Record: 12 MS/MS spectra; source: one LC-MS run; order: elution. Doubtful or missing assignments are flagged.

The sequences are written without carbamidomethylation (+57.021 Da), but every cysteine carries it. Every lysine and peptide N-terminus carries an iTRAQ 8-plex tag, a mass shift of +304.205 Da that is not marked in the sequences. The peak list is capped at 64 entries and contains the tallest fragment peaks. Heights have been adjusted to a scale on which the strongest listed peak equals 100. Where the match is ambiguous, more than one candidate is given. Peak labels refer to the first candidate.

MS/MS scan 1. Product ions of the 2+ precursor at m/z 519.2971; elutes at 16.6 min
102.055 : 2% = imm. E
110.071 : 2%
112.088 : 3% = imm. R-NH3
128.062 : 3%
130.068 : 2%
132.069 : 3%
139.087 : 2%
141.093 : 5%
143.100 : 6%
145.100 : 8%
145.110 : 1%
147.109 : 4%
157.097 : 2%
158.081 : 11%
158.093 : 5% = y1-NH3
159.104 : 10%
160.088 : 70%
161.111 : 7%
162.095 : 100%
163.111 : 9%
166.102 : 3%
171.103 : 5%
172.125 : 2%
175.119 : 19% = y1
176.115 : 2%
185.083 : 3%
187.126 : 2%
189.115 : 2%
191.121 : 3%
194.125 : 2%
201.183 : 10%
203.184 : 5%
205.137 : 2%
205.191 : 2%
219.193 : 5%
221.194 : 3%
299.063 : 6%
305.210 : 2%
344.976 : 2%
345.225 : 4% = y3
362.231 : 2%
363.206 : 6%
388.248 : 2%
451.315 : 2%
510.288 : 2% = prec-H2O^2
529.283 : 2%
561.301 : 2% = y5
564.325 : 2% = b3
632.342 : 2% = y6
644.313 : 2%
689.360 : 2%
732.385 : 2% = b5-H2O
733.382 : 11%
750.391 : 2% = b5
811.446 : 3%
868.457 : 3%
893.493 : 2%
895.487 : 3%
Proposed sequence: TASEGLR
P(correct): 0.85
Chemical formula: C36[13C]7H76N13[15N]O15; Mass error: -2.2 ppm; From protein: Collagen alpha-1(XIV) chain (COL14A1, Q05707); Protein positions: 429-435

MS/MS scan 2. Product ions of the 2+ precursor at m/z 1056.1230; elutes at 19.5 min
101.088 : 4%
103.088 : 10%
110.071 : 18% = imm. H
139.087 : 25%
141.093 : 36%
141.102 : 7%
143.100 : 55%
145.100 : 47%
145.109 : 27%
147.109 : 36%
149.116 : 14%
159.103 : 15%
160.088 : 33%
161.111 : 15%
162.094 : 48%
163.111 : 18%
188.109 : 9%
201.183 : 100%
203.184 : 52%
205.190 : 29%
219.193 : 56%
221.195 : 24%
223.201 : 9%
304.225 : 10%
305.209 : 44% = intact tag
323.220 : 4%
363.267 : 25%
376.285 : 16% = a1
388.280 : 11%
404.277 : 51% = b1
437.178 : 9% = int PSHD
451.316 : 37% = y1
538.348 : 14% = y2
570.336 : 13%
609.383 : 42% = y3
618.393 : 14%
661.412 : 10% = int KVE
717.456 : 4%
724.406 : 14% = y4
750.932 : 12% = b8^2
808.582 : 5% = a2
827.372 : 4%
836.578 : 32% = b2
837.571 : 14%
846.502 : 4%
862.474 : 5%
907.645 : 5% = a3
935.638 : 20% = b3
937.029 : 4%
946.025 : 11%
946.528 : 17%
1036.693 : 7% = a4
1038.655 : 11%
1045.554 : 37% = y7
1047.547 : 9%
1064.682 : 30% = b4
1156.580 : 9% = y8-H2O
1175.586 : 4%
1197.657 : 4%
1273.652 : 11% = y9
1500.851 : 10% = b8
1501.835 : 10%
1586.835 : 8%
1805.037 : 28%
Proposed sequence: VKVEPSHDASK at M+2
P(correct): 0.99
Chemical formula: C72[13C]21H157N24[15N]3O27; From protein: Filamin-A (FLNA, P21333); Protein positions: 864-874

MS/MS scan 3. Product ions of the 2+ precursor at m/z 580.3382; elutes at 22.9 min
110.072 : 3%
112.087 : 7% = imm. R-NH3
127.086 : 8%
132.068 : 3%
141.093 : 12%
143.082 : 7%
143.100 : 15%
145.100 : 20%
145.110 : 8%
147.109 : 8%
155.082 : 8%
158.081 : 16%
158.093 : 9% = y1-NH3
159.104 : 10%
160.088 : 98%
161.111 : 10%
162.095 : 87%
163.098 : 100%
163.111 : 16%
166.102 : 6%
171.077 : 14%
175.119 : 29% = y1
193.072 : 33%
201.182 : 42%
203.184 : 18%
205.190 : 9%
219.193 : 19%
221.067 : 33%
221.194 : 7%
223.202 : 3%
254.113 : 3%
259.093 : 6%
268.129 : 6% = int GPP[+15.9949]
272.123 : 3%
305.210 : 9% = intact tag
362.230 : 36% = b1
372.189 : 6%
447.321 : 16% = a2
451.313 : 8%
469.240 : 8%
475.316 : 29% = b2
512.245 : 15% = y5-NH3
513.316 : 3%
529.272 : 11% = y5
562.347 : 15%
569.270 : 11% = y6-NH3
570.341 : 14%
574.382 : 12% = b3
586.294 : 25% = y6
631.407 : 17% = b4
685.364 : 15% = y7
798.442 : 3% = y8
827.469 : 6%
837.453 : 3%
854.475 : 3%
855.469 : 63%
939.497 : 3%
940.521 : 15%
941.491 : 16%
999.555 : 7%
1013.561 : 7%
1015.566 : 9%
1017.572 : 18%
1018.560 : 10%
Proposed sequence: GLVGPP[+15.9949]GSR
P(correct): 0.65

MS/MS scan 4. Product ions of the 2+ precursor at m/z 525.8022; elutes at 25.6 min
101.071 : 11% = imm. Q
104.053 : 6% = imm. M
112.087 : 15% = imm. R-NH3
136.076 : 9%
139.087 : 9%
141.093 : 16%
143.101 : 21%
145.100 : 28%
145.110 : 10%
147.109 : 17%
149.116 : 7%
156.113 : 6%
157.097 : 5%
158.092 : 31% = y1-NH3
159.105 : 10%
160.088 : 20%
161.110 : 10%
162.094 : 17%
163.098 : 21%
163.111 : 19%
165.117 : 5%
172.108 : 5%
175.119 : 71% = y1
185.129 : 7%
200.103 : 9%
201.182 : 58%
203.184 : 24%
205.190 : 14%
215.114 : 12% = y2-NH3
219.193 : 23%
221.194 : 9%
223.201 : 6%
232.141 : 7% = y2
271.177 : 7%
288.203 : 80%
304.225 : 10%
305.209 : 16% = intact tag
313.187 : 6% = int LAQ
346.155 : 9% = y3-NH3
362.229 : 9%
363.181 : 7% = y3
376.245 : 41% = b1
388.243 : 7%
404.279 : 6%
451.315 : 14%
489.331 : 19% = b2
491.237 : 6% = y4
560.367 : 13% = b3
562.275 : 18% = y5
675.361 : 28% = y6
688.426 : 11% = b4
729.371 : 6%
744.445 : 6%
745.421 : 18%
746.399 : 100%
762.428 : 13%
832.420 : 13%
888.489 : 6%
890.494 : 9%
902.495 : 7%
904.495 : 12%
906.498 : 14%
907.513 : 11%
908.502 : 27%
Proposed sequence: ALAQMGR
P(correct): 0.99
Chemical formula: C37[13C]7H79N14[15N]O12S; Mass error: -5.7 ppm; From protein: Complement C3 (C3, P01024); Protein positions: 1195-1201

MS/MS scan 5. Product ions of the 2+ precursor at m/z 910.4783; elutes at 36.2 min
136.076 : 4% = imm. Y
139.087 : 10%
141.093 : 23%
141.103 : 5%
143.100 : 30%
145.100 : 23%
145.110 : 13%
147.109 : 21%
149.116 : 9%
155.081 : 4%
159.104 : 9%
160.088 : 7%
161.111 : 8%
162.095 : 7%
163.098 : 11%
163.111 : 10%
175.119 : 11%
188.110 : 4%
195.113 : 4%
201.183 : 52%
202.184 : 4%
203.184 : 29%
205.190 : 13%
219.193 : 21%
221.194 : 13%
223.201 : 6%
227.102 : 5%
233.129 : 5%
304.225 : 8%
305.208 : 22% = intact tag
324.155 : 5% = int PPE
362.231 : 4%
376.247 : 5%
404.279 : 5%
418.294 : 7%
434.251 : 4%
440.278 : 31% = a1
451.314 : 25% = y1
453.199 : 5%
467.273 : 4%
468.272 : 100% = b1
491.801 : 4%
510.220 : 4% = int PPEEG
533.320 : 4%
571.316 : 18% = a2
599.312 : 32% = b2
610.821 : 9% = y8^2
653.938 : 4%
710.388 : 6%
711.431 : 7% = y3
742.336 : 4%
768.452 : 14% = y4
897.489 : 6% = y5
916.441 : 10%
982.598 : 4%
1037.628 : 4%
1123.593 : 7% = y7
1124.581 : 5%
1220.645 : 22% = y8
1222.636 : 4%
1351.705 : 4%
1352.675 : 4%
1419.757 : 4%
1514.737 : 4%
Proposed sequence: YMPPEEGPYK at M+1
P(correct): 0.99
Chemical formula: C70[13C]14H127N17[15N]2O23S; From protein: Filamin-C (FLNC, Q14315); Protein positions: 1028-1037

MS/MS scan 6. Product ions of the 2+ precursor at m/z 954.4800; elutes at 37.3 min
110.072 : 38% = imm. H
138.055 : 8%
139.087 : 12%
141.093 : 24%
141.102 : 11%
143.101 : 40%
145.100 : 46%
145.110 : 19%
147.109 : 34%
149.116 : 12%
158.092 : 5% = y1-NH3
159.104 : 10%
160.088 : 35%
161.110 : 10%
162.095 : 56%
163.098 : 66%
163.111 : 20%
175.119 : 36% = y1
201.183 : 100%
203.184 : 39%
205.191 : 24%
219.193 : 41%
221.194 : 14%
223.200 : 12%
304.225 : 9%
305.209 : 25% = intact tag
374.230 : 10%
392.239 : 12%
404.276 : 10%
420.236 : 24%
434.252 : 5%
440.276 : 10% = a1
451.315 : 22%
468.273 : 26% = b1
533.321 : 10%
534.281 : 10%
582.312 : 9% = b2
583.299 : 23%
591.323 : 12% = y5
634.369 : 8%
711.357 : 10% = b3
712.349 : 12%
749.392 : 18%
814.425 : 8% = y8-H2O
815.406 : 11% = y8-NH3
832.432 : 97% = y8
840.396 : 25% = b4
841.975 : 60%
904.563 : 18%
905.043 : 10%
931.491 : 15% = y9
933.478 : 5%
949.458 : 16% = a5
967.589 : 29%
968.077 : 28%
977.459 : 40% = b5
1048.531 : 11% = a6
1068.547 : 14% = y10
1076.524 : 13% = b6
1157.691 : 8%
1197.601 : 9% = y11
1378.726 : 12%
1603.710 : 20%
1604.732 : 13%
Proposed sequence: YNEQ[+0.9840]HVPGSPFTAR
P(correct): 0.90
Lower-ranked matches: YN[+0.9840]EQHVPGSPFTAR, 0.05
Localization is not certain.
Chemical formula: C78[13C]7H126N23[15N]O26; Mass error: -1.4 ppm; From protein: Filamin-A (FLNA, P21333); Protein positions: 1938-1951

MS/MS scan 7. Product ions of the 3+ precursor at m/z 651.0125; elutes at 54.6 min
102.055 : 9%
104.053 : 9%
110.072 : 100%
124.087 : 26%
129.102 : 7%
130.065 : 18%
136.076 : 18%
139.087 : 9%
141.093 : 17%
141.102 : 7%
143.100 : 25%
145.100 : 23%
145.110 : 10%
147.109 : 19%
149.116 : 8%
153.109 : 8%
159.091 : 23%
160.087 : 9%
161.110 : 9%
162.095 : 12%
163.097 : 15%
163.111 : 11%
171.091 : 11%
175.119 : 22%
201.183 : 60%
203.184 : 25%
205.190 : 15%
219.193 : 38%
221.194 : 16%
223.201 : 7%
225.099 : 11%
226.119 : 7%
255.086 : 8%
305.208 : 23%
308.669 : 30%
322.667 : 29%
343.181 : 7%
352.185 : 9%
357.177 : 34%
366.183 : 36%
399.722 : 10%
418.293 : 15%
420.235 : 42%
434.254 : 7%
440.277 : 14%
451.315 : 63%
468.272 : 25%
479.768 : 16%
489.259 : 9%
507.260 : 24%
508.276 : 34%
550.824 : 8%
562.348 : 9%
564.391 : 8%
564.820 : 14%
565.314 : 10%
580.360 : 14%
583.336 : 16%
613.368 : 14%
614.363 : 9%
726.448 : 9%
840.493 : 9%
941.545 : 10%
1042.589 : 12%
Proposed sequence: no confident match

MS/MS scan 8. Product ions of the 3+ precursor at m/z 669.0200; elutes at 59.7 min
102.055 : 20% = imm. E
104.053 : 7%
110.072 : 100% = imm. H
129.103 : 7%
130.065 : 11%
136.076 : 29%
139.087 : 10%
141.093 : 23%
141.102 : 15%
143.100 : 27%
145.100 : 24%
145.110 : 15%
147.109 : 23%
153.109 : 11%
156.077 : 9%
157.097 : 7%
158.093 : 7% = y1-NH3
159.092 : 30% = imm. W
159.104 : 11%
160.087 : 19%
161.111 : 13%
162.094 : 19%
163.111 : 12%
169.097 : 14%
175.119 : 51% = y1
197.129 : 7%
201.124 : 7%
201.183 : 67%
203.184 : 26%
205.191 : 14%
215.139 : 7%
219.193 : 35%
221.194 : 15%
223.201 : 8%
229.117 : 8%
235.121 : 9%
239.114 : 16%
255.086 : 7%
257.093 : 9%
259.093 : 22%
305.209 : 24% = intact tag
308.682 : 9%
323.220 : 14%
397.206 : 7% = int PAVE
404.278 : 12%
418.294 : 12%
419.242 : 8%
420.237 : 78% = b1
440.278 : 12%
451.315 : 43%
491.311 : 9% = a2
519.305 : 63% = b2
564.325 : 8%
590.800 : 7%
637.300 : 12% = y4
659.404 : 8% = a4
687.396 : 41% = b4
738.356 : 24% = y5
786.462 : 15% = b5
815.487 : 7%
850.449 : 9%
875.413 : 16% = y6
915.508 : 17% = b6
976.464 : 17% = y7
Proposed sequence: DVPAVEITHTFWER at M+1
P(correct): 0.99
Chemical formula: C85[13C]7H138N23[15N]O26; From protein: Amine oxidase [flavin-containing] A (MAOA, P21397); Protein positions: 480-493

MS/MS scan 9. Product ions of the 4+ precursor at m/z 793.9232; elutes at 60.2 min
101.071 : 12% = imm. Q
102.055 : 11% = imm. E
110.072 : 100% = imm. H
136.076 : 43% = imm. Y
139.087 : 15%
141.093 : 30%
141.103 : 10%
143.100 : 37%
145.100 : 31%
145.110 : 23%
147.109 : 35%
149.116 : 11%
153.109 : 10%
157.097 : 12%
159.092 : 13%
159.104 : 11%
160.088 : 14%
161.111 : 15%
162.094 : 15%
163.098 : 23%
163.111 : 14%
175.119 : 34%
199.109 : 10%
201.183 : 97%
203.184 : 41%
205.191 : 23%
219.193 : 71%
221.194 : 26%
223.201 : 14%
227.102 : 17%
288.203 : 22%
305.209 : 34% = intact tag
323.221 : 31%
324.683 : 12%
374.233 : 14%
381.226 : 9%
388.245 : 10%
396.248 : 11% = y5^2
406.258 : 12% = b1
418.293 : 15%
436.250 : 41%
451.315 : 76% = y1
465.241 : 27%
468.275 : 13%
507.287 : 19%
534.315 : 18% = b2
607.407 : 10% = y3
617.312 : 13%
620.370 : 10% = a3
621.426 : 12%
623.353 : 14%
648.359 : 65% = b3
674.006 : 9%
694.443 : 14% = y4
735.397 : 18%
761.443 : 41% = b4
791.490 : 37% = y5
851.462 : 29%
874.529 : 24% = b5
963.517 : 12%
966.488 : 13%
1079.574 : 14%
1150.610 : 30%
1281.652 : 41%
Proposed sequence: TQNILFSTDYETHEFHLPSGVK at M+1
P(correct): 0.90
Chemical formula: C130[13C]14H219N35[15N]2O43; From protein: Beta-sarcoglycan (SGCB, Q16585); Protein positions: 175-196

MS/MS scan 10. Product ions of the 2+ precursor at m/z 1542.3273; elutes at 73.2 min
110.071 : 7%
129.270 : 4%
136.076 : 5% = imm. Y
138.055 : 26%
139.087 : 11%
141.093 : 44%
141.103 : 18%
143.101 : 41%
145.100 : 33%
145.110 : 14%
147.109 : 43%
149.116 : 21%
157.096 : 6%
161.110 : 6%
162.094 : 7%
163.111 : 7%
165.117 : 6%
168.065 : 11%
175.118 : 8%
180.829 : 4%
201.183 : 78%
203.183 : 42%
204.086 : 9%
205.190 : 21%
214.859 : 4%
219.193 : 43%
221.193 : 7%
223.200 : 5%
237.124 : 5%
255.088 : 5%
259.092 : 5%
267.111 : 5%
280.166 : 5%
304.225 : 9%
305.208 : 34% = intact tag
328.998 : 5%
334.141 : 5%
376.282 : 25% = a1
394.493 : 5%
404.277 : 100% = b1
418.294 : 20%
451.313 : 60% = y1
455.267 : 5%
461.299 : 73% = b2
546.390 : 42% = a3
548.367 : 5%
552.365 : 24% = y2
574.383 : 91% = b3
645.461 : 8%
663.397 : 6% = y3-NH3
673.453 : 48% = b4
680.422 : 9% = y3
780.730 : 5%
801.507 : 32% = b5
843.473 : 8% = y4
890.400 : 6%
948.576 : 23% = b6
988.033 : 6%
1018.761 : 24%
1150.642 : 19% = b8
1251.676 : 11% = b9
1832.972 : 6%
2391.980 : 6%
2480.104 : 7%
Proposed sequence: VGLVQFSDTPVTEFSLNTYQTK at M+1
P(correct): 0.90
Lower-ranked matches: VGLVQFSDTPVTEFSLN[+0.9840]TYQTK, 0.05
A deamidated peptide is hard to tell from a heavier isotope of the unmodified one.
Chemical formula: C126[13C]14H220N32[15N]2O43; From protein: Collagen alpha-3(VI) chain (COL6A3, P12111); Protein positions: 678-699

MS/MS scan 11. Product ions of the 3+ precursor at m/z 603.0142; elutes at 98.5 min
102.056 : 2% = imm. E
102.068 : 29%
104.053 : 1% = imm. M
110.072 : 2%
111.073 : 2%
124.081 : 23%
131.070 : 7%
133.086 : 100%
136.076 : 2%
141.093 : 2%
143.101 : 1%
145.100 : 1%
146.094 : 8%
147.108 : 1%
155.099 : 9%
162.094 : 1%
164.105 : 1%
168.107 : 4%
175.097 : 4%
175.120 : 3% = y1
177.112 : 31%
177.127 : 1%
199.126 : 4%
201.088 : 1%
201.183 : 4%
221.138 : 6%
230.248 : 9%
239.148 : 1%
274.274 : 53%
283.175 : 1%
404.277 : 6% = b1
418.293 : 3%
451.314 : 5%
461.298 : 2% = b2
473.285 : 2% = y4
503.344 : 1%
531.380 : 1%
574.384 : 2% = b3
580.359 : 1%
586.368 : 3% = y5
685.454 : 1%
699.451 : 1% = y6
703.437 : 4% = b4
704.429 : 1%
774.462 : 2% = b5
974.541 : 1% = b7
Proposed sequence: VGIEAAEMLLANLR at M+3
P(correct): 0.90
Chemical formula: C72[13C]7H138N21[15N]O23S; From protein: RNA 3'-terminal phosphate cyclase (RTCA, O00442); Protein positions: 273-286

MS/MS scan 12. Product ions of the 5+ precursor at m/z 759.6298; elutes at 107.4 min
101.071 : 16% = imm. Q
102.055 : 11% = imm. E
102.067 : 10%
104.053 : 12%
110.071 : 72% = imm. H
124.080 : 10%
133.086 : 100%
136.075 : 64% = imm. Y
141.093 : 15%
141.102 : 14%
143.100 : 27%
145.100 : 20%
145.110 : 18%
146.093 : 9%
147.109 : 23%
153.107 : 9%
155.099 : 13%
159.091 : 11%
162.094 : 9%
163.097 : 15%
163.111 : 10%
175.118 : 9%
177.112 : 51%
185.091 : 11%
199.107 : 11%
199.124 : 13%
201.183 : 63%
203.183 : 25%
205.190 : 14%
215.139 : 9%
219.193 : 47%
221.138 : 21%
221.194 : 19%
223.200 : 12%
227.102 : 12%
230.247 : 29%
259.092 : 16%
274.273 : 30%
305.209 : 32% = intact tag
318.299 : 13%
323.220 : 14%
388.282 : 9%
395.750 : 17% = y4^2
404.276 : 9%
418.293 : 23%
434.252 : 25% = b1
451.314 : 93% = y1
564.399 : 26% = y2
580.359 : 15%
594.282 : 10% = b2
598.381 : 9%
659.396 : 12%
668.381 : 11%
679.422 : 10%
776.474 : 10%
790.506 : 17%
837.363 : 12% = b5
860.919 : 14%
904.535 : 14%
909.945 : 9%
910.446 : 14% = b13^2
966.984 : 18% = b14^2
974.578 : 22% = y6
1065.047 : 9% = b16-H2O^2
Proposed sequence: ECAN[+0.9840]GYLELLDHVLLTLQKPSPELK
P(correct): 0.85
Chemical formula: C150[13C]21H281N40[15N]3O50S; Mass error: +0.6 ppm; From protein: Talin-1 (TLN1, Q9Y490); Protein positions: 2242-2266

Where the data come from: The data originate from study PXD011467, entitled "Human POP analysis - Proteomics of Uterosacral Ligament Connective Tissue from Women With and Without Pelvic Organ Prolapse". Organism(s): Homo sapiens. Conditions of this sample: material: uterosacral ligament connective tissue. Proteins were cut into peptides with trypsin. Data were collected on Q Exactive.